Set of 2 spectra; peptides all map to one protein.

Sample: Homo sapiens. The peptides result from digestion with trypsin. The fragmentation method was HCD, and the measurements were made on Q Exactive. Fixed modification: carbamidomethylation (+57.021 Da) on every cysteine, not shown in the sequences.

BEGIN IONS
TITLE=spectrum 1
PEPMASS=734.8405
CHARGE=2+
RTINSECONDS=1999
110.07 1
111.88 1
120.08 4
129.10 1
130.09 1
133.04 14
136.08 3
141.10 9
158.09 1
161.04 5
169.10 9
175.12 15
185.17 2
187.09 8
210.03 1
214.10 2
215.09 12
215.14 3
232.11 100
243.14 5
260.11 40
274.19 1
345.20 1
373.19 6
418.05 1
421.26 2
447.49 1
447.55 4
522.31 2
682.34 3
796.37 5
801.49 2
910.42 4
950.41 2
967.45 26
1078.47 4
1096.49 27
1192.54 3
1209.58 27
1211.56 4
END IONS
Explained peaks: 120.08 is immonium F; 133.04 is a1; 158.09 is y1-NH3; 175.12 is y1; 215.14 is int IE-CO; 232.11 is a2; 243.14 is int IE; 260.11 is b2; 274.19 is y2; 345.20 is a3; 373.19 is b3; 421.26 is y3; 522.31 is y4; 682.34 is y5; 796.37 is y6; 910.42 is y7; 950.41 is y8-NH3; 967.45 is y8; 1078.47 is y9-H2O; 1096.49 is y9; 1192.54 is y10-NH3; 1209.58 is y10
Proposed sequence: CVIEGNNCTFVR (99%)

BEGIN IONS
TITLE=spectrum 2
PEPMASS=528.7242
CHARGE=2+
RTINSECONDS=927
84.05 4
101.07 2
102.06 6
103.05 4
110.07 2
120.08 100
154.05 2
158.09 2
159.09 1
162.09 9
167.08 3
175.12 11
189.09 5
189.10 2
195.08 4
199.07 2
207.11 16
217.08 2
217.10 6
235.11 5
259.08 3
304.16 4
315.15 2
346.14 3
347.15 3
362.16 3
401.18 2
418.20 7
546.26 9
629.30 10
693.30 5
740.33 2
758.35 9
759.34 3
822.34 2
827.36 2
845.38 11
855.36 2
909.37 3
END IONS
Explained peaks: 84.05 is immonium E-H2O; 101.07 is immonium Q; 102.06 is immonium E; 120.08 is immonium F; 158.09 is y1-NH3; 175.12 is y1; 189.09 is int SE-CO; 199.07 is int SE-H2O; 207.11 is a2; 217.08 is int SE; 217.10 is b2-H2O; 235.11 is b2; 304.16 is y2; 315.15 is y5-CH4SO^2+; 346.14 is b3-H2O; 347.15 is y5^2+; 401.18 is y3-NH3; 418.20 is y3; 546.26 is y4; 629.30 is y5-CH4SO; 693.30 is y5; 758.35 is y6-CH4SO; 822.34 is y6; 845.38 is y7-CH4SO; 909.37 is y7
Proposed sequence: FSEM(+15.99)QNER (99%)

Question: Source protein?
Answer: Poly(A) RNA polymerase, mitochondrial (MTPAP, Q9NVV4).

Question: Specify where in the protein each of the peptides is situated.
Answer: FSEMQNER (63-70), CVIEGNNCTFVR (412-423).

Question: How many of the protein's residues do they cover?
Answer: 20 of 582 amino acid residues (3%).